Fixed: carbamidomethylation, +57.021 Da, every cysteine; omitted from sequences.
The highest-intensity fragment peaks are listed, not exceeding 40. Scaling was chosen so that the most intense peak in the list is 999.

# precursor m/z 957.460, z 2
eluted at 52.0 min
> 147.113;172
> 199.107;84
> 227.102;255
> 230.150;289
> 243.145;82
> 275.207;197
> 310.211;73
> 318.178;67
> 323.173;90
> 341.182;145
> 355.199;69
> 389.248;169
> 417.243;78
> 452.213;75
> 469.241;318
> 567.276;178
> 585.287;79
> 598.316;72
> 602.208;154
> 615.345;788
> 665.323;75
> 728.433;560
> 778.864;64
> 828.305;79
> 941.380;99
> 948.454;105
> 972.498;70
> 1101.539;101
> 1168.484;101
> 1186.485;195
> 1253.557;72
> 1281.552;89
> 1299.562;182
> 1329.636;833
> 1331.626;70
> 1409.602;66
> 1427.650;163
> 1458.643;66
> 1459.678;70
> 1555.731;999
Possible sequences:
1. ETKPEPMEEDLPENKK | very strong, 99%
Mods: none
Molecular formula: C81H132N20O31S
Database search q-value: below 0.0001
Source protein: Stress-induced-phosphoprotein 1 (STIP1, P31948)
Protein positions: 208-223
Taxon: Homo sapiens
Measured neutral mass: 1912.905 Da
Stretches of unproven order: E1-K3, P4-E5, P6-M7, E9-D10, P12-E13
Peak annotations:
> 147.113;172 (y1)
> 199.107;84 (int(PE-CO))
> 227.102;255 (int(PE))
> 230.150;289 (int(TK))
> 243.145;82 (int(NK))
> 275.207;197 (y2)
> 310.211;73 (?)
> 318.178;67 (?)
> 323.173;90 (?)
> 341.182;145 (b3-H2O)
> 355.199;69 (int(KPE))
> 389.248;169 (y3)
> 417.243;78 (?)
> 452.213;75 (?)
> 469.241;318 (int(PENK))
> 567.276;178 (b5-H2O)
> 585.287;79 (b5)
> 598.316;72 (y5-NH3)
> 602.208;154 (int(PMEED))
> 615.345;788 (y5)
> 665.323;75 (y11²⁺)
> 728.433;560 (y6)
> 778.864;64 (?)
> 828.305;79 (?)
> 941.380;99 (?)
> 948.454;105 (precursor-H2O²⁺)
> 972.498;70 (y8)
> 1101.539;101 (y9)
> 1168.484;101 (b10-H2O)
> 1186.485;195 (b10)
> 1253.557;72 (?)
> 1281.552;89 (b11-H2O)
> 1299.562;182 (b11)
> 1329.636;833 (y11)
> 1331.626;70 (?)
> 1409.602;66 (?)
> 1427.650;163 (?)
> 1458.643;66 (?)
> 1459.678;70 (?)
> 1555.731;999 (y13)

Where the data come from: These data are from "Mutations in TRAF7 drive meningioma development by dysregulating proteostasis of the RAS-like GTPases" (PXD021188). This sample is of Homo sapiens origin. Recorded for this sample: material: primary meningeal cells; extract: tryptic digest, total proteome. Proteins were subjected to digestion with trypsin. Tandem mass spectra were obtained on Q Exactive HF.